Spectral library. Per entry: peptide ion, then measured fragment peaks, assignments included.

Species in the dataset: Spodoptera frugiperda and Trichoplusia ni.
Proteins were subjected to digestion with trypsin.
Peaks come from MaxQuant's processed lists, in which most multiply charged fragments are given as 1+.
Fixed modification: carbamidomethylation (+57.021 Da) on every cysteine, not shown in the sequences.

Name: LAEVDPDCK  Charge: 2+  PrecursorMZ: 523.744
110.072 27
112.087 3
115.087 4
120.081 10
129.066 5
129.102 24 y1-H2O
130.087 9 y1-NH3
133.043 4 C(cam) immonium
136.076 14
143.118 5
147.113 14 y1
155.082 3
157.134 61 a2
158.092 4
169.098 3
169.134 3
173.092 9 int. AE-CO
175.119 25
179.048 4
183.113 14
185.093 5 int. DP-CO
185.129 49 b2
196.145 5
197.129 9
201.087 14 int. AE
201.123 8
207.113 3
209.140 3
211.108 7
213.087 10 int. DP
214.155 7
215.139 8
230.113 3
237.134 3
243.133 3
244.165 3
260.117 6 y4++
272.135 6
289.133 7 y2-H2O
290.117 5 y2-NH3
300.158 3
307.143 76 y2
314.171 12 b3
326.138 4
328.113 6 int. DPD
345.124 3
373.117 15 int. PDC
391.127 4
422.171 11 y3
470.311 3
501.212 8 y4-H2O
519.223 100 y4
601.331 19
604.341 3
618.331 3
634.249 14 y5
675.353 4
733.316 8 y6
739.348 3
758.340 4
803.390 4
862.360 11 y7
933.398 12 y8
1045.629 9
Confidence: 0.99